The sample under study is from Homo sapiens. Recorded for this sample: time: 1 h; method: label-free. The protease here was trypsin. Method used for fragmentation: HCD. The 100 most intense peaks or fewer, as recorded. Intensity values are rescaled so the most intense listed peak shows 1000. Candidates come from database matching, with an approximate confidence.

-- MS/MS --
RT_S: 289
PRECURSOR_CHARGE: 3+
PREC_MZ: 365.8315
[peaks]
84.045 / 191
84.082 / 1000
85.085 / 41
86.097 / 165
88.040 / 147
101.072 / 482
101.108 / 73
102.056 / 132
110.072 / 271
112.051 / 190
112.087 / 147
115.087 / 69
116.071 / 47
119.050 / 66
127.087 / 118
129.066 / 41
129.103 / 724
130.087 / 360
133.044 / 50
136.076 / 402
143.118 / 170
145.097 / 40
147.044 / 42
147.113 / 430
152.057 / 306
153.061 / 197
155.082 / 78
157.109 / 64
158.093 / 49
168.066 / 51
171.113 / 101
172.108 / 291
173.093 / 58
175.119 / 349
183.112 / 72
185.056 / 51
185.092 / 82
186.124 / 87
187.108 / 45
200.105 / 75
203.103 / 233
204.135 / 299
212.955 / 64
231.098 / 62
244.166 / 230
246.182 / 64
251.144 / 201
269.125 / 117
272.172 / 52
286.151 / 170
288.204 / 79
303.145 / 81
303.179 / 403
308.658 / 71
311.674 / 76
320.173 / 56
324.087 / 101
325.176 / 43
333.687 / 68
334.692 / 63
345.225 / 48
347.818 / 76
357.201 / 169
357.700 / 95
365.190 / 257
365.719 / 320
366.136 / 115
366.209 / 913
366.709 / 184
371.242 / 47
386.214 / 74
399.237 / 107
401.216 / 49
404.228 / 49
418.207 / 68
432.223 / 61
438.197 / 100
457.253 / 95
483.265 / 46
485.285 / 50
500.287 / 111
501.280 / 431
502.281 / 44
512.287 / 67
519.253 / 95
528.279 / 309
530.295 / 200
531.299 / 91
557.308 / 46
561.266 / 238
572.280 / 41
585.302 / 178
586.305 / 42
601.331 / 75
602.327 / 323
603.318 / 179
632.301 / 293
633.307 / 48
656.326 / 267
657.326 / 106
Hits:
1. YRQDDDQR, probability 90%
Calculated monoisotopic mass: 1094.4741 Da; Mass error: -1.3 ppm; Intensity explained: 16%; Bond coverage: 4 of 7; Protein: Staphylococcal nuclease domain-containing protein 1 (SND1, Q7KZF4); Residues: 465-472; Observed mass: 1094.473 Da; Residues the ladder does not order: Y1-R2, Q3-D5
Explained peaks:
ion	m/z
imm Q-NH3	84.045
imm D	88.040
imm Q	101.072
imm R-NH3	112.087
imm Y	136.076
y1-H2O+	157.109
y1-NH3+	158.093
y1+	175.119
y2-NH3+	286.151
b2-NH3+	303.145
y2+	303.179
b2+	320.173
y3+	418.207